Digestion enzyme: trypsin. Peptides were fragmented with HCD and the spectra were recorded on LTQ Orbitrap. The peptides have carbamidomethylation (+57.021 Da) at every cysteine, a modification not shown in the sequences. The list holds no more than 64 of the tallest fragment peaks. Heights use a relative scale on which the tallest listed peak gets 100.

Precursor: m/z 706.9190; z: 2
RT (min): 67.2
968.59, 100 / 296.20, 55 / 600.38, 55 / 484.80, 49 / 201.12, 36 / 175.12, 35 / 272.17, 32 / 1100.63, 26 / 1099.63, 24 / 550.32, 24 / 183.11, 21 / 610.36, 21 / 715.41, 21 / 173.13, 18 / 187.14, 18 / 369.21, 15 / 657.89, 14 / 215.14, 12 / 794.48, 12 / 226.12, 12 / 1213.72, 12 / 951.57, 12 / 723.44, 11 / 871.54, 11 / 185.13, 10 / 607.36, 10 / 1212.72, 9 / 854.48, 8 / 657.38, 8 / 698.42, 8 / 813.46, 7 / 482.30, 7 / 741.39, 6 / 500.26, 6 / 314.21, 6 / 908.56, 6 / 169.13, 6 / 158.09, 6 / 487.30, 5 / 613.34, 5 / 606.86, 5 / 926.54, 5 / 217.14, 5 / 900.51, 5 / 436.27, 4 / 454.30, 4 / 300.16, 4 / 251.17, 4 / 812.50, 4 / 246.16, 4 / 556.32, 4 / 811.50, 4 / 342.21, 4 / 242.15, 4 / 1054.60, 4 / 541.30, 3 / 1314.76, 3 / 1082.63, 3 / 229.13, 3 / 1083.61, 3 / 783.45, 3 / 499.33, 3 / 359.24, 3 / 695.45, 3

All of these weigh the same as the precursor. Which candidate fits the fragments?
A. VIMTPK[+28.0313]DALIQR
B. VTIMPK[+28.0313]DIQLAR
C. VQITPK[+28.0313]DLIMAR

(B)
The b and y ions that match come to 10 for A, 20 for B and 4 for C.

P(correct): 0.90
Peak labels: {"y8": 968.59, "b3-H2O": 296.20, "y5": 600.38, "y8 2+": 484.80, "b2": 201.12, "y1": 175.12, "y9 isotope": 1100.63, "y9": 1099.63, "y9 2+": 550.32, "b2-H2O": 183.11, "int(PK[+28.0313]DIQ)": 610.36, "y6": 715.41, "a2": 173.13, "int(TI-CO)": 187.14, "int(PK[+28.0313]D)": 369.21, "int(TI)": 215.14, "y10 isotope": 1213.72, "y8-NH3": 951.57, "int(PK[+28.0313]DIQL)": 723.44, "y7": 871.54, "int(LA)": 185.13, "y10": 1212.72, "y11 2+": 657.38, "b7": 813.46, "int(PK[+28.0313]DI)": 482.30, "int(MPK[+28.0313]D)": 500.26, "b3": 314.21, "y1-NH3": 158.09, "y4": 487.30, "y10 2+": 606.86, "b8": 926.54, "y7 2+": 436.27, "y2": 246.16, "y3-NH3": 342.21, "int(IQ)": 242.15, "b9": 1054.60, "y2-NH3": 229.13, "y3": 359.24}